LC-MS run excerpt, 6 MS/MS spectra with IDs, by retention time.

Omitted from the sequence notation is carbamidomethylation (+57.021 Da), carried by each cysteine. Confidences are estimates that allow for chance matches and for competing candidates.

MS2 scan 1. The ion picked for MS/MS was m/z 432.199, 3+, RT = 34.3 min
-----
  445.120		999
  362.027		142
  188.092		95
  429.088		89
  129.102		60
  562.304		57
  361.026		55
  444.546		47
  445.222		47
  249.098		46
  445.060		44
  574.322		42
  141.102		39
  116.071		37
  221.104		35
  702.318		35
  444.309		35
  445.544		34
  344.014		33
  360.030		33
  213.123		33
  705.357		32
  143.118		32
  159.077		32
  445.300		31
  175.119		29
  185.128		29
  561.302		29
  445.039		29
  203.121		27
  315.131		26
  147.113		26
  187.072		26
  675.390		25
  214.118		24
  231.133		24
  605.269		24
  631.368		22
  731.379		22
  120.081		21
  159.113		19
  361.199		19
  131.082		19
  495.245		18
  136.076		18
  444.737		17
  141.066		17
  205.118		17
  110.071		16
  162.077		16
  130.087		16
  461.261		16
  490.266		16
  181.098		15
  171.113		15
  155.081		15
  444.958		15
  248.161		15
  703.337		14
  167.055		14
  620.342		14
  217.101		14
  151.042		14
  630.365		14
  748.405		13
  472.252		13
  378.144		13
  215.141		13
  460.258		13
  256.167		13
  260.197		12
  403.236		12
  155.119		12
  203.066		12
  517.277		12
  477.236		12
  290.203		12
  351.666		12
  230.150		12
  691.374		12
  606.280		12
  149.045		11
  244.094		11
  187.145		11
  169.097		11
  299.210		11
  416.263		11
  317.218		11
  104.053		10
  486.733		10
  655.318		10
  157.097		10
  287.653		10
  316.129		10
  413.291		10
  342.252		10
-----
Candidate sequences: {"[-17.0265]-QHESKPDEWR": "90%"}
Modifications: cyclisation to pyroglutamate on the N-terminus
Monoisotopic mass: 1293.5738 Da
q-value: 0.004
Assigned peaks: 175.12 y1, 361.20 y2, 605.27 y4, 702.32 y5, 351.67 y5^2, 249.10 b2, 378.14 b3, 221.10 a2, 110.07 imm H

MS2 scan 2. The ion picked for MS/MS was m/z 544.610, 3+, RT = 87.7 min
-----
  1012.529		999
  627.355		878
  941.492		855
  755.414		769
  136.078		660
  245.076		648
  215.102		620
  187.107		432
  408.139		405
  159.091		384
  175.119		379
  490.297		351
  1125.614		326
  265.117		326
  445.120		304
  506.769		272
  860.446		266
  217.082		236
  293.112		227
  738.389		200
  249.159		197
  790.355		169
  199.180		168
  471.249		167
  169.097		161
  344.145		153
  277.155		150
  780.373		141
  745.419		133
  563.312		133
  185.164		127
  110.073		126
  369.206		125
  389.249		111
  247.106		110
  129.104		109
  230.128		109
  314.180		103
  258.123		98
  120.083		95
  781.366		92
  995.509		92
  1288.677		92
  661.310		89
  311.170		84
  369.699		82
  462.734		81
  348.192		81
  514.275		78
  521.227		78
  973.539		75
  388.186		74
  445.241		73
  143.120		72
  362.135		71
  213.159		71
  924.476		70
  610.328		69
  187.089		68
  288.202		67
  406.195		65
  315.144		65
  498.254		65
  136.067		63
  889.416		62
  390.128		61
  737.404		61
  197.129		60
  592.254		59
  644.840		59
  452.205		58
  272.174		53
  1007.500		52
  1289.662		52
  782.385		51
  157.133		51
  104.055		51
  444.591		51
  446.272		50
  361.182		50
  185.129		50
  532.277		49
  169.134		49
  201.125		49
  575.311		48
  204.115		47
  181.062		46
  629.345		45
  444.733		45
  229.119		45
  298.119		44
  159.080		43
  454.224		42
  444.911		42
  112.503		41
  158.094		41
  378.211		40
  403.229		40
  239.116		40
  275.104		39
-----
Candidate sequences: {"VDEYLAWQHTTLR": "99%"}
Modifications: none
Monoisotopic mass: 1630.8104 Da
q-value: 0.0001
Taxon: Homo sapiens
Assigned peaks: 175.12 y1, 288.20 y2, 389.25 y3, 490.30 y4, 627.36 y5, 314.18 y5^2, 755.41 y6, 378.21 y6^2, 941.49 y7, 471.25 y7^2, 1012.53 y8, 506.77 y8^2, 1125.61 y9, 563.31 y9^2, 1288.68 y10, 644.84 y10^2, 215.10 b2, 344.15 b3, 158.09 y1-NH3, 610.33 y5-NH3, 737.40 y6-H2O, 738.39 y6-NH3, 369.21 y6-H2O^2, 369.70 y6-NH3^2, 462.73 y7-NH3^2, 995.51 y8-NH3, 498.25 y8-NH3^2, 187.11 a2, 157.13 internal LA-CO, 185.13 internal LA, 217.08 internal DE-CO, 230.13 internal AW-CO, 239.12 internal HT, 245.08 internal DE, 249.16 internal YL-CO, 258.12 internal AW, 265.12 internal EY-CO, 275.10 internal EY-H2O, 277.16 internal YL, 293.11 internal EY, 315.14 internal WQ, 348.19 internal YLA, 388.19 internal EYL-H2O, 390.13 internal DEY-H2O, 406.20 internal EYL, 408.14 internal DEY, 452.21 internal WQH, 521.23 internal DEYL, 110.07 imm H, 136.08 imm Y, 159.09 imm W

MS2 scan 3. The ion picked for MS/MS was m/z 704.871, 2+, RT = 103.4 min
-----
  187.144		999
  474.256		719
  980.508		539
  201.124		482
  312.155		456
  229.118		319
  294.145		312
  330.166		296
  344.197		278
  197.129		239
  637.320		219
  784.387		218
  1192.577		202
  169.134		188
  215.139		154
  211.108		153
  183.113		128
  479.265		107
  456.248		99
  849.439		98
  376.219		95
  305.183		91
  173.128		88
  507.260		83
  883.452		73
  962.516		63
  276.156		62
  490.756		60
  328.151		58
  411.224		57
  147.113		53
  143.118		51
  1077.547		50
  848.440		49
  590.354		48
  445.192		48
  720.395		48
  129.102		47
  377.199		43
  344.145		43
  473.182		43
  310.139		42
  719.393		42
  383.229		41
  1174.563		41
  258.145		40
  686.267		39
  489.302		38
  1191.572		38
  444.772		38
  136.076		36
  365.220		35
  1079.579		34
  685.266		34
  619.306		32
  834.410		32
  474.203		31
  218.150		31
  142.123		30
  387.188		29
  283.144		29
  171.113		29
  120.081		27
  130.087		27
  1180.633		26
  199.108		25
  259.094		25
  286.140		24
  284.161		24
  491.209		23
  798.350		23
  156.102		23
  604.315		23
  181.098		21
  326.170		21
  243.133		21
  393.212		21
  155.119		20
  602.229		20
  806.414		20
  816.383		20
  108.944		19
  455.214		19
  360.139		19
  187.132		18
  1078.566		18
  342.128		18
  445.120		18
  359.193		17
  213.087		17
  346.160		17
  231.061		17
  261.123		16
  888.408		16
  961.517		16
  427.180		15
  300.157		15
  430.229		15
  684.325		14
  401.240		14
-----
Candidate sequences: {"EVTVPVFYPTEK": "99%"}
Modifications: none
Monoisotopic mass: 1407.7286 Da
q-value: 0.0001
Taxon: Homo sapiens
Assigned peaks: 147.11 y1, 276.16 y2, 377.20 y3, 474.26 y4, 637.32 y5, 784.39 y6, 883.45 y7, 980.51 y8, 490.76 y8^2, 1079.58 y9, 1180.63 y10, 229.12 b2, 330.17 b3, 129.10 y1-H2O, 130.09 y1-NH3, 258.15 y2-H2O, 359.19 y3-H2O, 456.25 y4-H2O, 619.31 y5-H2O, 211.11 b2-H2O, 312.16 b3-H2O, 411.22 b4-H2O, 201.12 a2, 169.13 internal VP-CO, 171.11 internal PT-CO, 181.10 internal PT-H2O, 197.13 internal VP, 199.11 internal PT, 261.12 internal YP, 310.14 internal PTE-H2O, 328.15 internal PTE, 344.20 internal PVF, 507.26 internal PVFY, 604.32 internal PVFYP, 120.08 imm F, 136.08 imm Y
Probable co-eluting peptide: TIDDLEETLASAK [z=2] - 215.14 b2, 218.15 y2, 305.18 y3, 376.22 y4, 445.19 b4, 489.30 y5, 590.35 y6, 719.39 y7, 848.44 y8, 961.52 y9, 1191.57 y11

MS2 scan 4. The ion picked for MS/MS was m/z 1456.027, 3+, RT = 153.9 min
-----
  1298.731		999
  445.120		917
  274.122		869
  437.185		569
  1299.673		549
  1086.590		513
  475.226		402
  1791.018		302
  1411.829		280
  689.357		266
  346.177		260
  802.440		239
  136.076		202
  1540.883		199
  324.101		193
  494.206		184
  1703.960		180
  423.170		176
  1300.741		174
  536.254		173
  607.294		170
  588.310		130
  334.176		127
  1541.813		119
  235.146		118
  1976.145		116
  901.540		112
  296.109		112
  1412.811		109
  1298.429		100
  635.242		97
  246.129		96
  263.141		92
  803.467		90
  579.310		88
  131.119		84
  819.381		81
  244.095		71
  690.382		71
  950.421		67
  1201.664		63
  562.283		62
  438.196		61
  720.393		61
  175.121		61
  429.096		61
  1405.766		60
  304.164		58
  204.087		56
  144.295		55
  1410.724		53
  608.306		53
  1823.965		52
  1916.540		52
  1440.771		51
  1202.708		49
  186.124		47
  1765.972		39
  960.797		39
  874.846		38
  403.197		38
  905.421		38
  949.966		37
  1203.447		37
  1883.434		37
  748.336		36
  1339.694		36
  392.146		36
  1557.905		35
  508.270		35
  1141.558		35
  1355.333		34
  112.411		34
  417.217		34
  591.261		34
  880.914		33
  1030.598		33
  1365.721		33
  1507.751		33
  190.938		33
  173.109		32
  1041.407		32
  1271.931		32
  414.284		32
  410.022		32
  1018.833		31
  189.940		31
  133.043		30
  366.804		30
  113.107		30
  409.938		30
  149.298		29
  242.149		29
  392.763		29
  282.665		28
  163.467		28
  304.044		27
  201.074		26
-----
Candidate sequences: {"LCYVALDFEQEM[+15.9949]ATVASSSSLEKSYELPDGQVITIGNER": "90%"}
Modifications: oxidation on M12
Monoisotopic mass: 4365.0668 Da
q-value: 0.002
Taxon: Homo sapiens
Assigned peaks: 175.12 y1, 304.16 y2, 475.23 y4, 588.31 y5, 689.36 y6, 802.44 y7, 1086.59 y10, 274.12 b2, 437.19 b3, 536.25 b4, 607.29 b5, 246.13 a2, 334.18 internal YVA, 392.15 internal DFE, 423.17 internal CYV, 494.21 internal CYVA, 133.04 imm C(cam), 136.08 imm Y

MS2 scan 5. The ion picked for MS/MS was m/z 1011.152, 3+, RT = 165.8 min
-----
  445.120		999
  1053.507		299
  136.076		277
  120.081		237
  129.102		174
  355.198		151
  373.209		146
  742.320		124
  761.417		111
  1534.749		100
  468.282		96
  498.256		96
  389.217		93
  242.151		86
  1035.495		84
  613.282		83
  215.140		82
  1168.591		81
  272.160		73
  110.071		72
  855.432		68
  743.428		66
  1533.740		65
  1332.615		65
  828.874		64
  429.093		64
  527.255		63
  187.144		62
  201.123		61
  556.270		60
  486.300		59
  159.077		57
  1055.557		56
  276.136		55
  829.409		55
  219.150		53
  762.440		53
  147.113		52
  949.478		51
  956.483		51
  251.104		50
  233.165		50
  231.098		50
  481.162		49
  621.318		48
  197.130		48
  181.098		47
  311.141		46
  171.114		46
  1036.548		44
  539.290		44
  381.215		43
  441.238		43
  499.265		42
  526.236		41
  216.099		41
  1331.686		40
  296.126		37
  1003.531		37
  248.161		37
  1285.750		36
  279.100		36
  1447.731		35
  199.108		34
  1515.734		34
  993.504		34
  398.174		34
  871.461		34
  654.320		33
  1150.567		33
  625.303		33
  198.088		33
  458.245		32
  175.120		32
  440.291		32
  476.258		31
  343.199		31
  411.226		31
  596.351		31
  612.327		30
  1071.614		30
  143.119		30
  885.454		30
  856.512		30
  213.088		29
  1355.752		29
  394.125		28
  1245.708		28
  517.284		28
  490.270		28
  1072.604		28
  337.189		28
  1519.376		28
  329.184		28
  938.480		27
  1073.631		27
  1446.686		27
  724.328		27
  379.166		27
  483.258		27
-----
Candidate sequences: {"SALTIQFIQSYFVSDYDPTIEDSYTK": "90%"}
Modifications: none
Monoisotopic mass: 3030.4386 Da
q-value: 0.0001
Taxon: Homo sapiens
Assigned peaks: 147.11 y1, 248.16 y2, 411.23 y3, 498.26 y4, 613.28 y5, 742.32 y6, 1053.51 y9, 527.26 y9^2, 159.08 b2, 272.16 b3, 373.21 b4, 486.30 b5, 761.42 b7, 129.10 y1-H2O, 724.33 y6-H2O, 1035.50 y9-H2O, 355.20 b4-H2O, 468.28 b5-H2O, 596.35 b6-H2O, 329.18 internal IQS, 343.20 internal TIQ, 389.22 internal IQF, 394.13 internal DYD, 398.17 internal SYF, 120.08 imm F, 136.08 imm Y

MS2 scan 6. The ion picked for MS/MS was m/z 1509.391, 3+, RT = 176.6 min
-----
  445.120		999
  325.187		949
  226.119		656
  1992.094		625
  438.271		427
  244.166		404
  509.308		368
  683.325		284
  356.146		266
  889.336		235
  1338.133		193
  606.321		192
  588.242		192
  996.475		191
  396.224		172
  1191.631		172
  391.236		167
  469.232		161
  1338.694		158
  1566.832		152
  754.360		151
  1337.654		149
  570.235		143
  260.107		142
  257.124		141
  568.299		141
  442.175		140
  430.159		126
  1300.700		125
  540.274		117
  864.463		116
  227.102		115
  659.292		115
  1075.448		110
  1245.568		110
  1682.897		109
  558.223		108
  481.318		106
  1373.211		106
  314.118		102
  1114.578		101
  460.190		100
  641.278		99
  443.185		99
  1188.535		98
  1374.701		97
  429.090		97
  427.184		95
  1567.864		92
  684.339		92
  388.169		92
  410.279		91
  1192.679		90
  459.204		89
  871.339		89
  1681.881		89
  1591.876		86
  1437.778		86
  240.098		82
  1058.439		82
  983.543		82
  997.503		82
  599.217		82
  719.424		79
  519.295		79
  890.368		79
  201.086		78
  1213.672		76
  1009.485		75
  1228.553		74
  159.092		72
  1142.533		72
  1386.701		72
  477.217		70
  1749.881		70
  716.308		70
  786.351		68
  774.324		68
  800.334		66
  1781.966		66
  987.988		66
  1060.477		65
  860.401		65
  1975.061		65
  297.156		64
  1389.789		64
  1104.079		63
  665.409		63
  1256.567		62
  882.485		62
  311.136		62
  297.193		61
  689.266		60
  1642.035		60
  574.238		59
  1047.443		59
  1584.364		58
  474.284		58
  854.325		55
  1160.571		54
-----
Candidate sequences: {"EAMQQADDWLGVPQVIAPEEIVDPNVDEHSVMTYLSQFPK": "90%"}
Modifications: none
Monoisotopic mass: 4525.1458 Da
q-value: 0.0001
Taxon: Homo sapiens
Assigned peaks: 244.17 y2, 391.24 y3, 519.30 y4, 606.32 y5, 882.49 y7, 1114.58 y9, 996.48 y17^2, 1337.65 y23^2, 201.09 b2, 460.19 b4, 588.24 b5, 659.29 b6, 774.32 b7, 889.34 b8, 864.46 y7-H2O, 314.12 b3-H2O, 442.18 b4-H2O, 570.24 b5-H2O, 641.28 b6-H2O, 871.34 b8-H2O, 325.19 internal VPQ, 356.15 internal PEE, 388.17 internal MQQ, 427.18 internal APEE, 430.16 internal QADD, 438.27 internal PQVI, 459.20 internal AMQQ, 469.23 internal PEEI, 509.31 internal PQVIA, 568.30 internal PEEIV, 683.33 internal PEEIVD, 159.09 imm W

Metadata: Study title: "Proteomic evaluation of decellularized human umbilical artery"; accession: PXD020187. Species sampled: Homo sapiens. Digestion enzyme: trypsin. The fragmentation method was HCD, and the measurements were made on LTQ.